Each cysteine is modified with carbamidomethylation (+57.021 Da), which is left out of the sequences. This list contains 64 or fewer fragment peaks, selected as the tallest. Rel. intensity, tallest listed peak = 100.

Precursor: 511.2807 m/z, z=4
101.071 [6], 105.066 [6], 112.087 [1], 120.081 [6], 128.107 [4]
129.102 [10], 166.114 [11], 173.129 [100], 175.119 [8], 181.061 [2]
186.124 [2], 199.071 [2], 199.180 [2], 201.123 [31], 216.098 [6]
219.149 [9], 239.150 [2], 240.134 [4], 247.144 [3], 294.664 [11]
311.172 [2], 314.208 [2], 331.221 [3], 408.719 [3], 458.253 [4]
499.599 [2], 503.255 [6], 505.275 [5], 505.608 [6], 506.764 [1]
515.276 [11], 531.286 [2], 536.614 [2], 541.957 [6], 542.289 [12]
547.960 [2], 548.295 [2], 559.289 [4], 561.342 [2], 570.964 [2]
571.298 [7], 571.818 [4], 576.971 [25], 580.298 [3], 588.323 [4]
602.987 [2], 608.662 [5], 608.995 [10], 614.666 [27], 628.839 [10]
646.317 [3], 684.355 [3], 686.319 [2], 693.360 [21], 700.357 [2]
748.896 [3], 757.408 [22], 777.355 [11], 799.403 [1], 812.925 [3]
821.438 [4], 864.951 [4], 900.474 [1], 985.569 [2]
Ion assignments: 175.119 -> y1 +R | 331.221 -> y2 +R | 166.114 -> y2^2 | 588.323 -> y4 +QE | 294.664 -> y4^2 | 408.719 -> y6^2 +LD | 458.253 -> y7^2 +V | 515.276 -> y8^2 +N | 571.818 -> y9^2 +I | 628.839 -> y10^2 +N | 693.360 -> y11^2 +E | 757.408 -> y12^2 +K | 505.275 -> y12^3 | 821.438 -> y13^2 +Q | 547.960 -> y13^3 | 864.951 -> y14^2 +S | 576.971 -> y14^3 | 614.666 -> y15^3 +L | 201.123 -> b2 +SL | 314.208 -> b3 +L | 900.474 -> b8 | 571.298 -> y4-NH3 | 686.319 -> y5-NH3 | 799.403 -> y6-NH3 | 506.764 -> y8-NH3^2 | 684.355 -> y11-H2O^2 | 748.896 -> y12-NH3^2 | 812.925 -> y13-NH3^2 | 173.129 -> a2 | 216.098 -> int(SQ) | 101.071 -> imm. Q | 112.087 -> imm. R-NH3 | 505.608 -> y12^3 M+1 | 548.295 -> y13^3 M+1
Putative peptide: SLLSQKENINVLDQERR (secure, 99%)
Theoretical neutral mass: 2041.0916 Da
Error: +1.0 ppm
Matched intensity: 74%
Observed mass: 2041.094 Da
Residues the ladder does not order: S1-L2, L12-D13, Q14-E15

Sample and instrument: Sample source (organism): Homo sapiens. Proteolysis was carried out with trypsin. Dissociation method: HCD.